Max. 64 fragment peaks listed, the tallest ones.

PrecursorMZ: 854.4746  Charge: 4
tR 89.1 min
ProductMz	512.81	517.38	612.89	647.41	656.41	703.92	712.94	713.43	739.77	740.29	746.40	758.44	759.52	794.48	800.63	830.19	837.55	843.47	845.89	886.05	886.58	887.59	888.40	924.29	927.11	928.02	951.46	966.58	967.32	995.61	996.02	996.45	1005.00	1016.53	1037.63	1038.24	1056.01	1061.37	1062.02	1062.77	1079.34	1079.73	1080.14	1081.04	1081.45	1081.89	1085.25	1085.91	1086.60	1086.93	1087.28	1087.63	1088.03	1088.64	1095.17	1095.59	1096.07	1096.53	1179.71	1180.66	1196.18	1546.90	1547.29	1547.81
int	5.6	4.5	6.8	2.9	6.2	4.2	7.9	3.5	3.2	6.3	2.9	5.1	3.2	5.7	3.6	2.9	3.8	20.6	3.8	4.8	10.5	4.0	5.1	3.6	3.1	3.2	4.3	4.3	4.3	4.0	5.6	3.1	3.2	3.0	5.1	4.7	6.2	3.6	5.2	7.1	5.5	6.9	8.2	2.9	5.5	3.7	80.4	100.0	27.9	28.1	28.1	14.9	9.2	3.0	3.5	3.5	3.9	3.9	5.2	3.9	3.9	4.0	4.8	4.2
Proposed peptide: (tmtpro)-SK(tmtpro)AEAESLYQSK(tmtpro)YEELQITAGR at M+1
Certainty: 45%
Alternative assignments: (tmtpro)-SK(tmtpro)AEAESLYQ(deam)SK(tmtpro)YEELQITAGR, probability 40%; (tmtpro)-SK(tmtpro)AEAESLYQSK(tmtpro)YEELQ(deam)ITAGR, probability 5%; something unlisted, probability 10%
Measured neutral mass: 3413.869 Da (M+1 peak)
Labelled peaks for the first candidate:
y16-H2O^2: 1086.60
b14^3: 843.47
b15^3: 886.58
y10: 1179.71
y7: 758.44
y5: 517.38
y14^2: 995.61
y10 M+1: 1180.66
y7 M+1: 759.52
y9: 1016.53

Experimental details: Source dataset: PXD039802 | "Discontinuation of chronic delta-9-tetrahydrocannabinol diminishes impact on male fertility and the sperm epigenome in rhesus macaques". Source organism: Macaca mulatta. The sample: run type: fraction series; material: seminal fluid; mixed conditions: pre-THC, moderate THC, heavy THC and post-discontinuation samples plus pooled reference. The proteins were cleaved with trypsin. Instrument: Orbitrap Fusion. Fragment masses are of low resolution, good to about 0.5 m/z.